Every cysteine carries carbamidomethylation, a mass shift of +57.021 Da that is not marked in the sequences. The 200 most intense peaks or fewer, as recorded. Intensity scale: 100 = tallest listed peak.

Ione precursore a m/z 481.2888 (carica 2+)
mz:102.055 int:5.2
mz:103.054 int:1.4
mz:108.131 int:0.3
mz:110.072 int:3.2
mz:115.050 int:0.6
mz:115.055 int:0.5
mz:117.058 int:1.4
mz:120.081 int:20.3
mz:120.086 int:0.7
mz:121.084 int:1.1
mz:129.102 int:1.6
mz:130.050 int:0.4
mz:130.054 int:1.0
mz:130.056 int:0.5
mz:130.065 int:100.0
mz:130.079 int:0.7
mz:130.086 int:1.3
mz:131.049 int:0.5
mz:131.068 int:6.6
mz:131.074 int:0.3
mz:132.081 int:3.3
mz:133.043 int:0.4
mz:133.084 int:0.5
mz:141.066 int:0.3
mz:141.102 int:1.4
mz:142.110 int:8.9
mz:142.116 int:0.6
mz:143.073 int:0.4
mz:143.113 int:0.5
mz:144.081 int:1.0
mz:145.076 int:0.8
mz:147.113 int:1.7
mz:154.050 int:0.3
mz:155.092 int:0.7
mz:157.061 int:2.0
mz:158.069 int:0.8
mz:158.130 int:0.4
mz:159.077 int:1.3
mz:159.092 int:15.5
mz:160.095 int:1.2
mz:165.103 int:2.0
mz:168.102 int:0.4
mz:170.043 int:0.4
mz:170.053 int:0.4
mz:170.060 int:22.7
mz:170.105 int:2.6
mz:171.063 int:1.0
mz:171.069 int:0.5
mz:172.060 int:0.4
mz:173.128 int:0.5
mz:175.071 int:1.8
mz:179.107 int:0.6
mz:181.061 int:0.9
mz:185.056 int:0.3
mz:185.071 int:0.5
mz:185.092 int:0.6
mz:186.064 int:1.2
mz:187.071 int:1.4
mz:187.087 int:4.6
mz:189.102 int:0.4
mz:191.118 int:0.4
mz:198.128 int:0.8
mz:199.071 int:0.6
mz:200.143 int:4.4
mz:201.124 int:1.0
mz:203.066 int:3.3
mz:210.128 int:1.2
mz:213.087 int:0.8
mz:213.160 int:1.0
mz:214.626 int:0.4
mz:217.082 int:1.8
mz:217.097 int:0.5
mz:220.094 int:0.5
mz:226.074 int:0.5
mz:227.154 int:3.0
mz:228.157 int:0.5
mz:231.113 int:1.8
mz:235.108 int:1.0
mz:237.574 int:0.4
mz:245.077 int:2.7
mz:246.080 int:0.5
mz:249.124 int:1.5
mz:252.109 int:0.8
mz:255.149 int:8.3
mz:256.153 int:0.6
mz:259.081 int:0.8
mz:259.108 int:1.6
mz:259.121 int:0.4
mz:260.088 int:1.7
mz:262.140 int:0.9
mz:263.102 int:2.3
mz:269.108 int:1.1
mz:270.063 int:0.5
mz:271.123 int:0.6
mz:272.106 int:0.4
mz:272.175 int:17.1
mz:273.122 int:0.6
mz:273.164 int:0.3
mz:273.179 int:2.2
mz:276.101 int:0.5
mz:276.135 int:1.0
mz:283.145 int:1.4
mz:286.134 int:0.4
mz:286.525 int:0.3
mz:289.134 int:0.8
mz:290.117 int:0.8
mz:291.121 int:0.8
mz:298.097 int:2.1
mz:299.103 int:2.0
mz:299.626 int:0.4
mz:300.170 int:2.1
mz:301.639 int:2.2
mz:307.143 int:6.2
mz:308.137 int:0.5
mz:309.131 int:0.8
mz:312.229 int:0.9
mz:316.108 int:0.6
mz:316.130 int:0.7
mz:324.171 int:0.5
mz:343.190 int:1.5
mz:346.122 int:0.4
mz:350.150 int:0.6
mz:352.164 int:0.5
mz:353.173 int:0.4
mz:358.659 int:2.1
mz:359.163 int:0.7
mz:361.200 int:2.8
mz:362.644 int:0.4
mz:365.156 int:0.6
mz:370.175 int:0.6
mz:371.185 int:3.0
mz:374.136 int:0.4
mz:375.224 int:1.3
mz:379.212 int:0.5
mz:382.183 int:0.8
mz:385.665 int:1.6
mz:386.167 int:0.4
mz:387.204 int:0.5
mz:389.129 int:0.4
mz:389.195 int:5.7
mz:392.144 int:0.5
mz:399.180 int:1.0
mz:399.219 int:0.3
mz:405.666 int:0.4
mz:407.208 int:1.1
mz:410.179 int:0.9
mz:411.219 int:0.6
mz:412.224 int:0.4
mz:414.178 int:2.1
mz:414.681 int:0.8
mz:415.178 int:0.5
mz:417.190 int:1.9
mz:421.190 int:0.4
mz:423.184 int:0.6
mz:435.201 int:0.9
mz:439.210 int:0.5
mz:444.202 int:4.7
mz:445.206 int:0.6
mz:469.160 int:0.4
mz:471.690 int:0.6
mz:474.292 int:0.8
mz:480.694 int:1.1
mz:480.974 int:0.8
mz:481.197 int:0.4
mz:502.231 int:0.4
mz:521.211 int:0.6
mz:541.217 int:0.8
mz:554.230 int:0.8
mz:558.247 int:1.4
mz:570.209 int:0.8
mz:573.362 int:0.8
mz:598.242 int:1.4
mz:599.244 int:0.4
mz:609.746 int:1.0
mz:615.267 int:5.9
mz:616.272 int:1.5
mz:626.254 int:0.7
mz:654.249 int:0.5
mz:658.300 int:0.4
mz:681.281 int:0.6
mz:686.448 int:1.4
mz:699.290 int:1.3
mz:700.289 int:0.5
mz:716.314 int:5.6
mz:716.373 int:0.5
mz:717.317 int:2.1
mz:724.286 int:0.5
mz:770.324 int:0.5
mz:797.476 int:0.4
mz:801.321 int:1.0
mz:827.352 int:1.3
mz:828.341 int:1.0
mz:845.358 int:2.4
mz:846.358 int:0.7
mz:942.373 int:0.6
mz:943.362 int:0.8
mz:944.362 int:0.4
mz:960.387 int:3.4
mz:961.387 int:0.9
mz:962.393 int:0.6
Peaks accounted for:
y(1) +K: 147.113
y(2) +D: 262.140
y(3) +L: 375.224
y(4) +V: 474.292
y(5) +V: 573.362
y(6) +L: 686.448
b(2) +FQ: 276.135
y(1)-H2O: 129.102
y(1)-NH3: 130.086
y(7)-NH3: 797.476
b(2)-NH3: 259.108
imm(F): 120.081
imm(F) iso1: 121.084
Peptide: FQLVVLDK
Est. probability: 90%
Mods: none
Theoretical neutral mass: 960.5644 Da
Intensity explained: 8%
Cleavages seen: 6 of 7
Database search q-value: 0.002
Observed mass: 960.563 Da
Order not shown by the fragments: F1-Q2

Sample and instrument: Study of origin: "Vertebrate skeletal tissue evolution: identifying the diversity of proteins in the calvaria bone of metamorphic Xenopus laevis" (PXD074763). Source species: Xenopus laevis. Sample conditions: material: calvaria bone (frontoparietal); time: stage NF60 (metamorphic tadpole). Proteins were subjected to digestion with trypsin. Mass spectrometer Q Exactive HF-X, fragmentation HCD.